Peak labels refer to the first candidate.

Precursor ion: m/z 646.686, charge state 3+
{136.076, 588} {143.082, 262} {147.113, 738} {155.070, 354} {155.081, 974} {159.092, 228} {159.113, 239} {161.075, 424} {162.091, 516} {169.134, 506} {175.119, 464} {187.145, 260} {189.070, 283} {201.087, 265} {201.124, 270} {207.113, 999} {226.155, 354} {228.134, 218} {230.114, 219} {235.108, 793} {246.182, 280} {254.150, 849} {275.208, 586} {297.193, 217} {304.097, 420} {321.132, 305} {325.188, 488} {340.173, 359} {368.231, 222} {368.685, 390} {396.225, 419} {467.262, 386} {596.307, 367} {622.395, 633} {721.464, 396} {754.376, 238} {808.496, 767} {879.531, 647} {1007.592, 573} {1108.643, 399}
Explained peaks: 147.113 [y1 +K], 275.208 [y2 +K], 622.395 [y5 +SFI], 721.464 [y6 +V], 808.496 [y7 +S], 879.531 [y8 +A], 1007.592 [y10 +GA], 1108.643 [y11 +T], 235.108 [b2 +FS], 207.113 [a2], 228.134 [internal GVA], 230.114 [internal TGA], 254.150 [internal PGV], 325.188 [internal PGVA], 396.225 [internal PGVAA], 467.262 [internal PGVAAA]
Peptide call: FSPGVAAAETGAASVSFIKK, 0.90
Mods: none
Monoisotopic mass: 1937.0258 Da
Backbone bonds with an ion: 9 of 19
Taxon: Nitrospira moscoviensis
Precursor neutral mass: 1937.036 Da
Order not fixed by the main ion series: F1-S2, P3-E9, G11-A12, S16-I18

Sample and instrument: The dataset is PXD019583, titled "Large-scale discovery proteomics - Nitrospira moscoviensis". Sample organism: Nitrospira moscoviensis. The digesting enzyme was trypsin. Acquired on Q Exactive.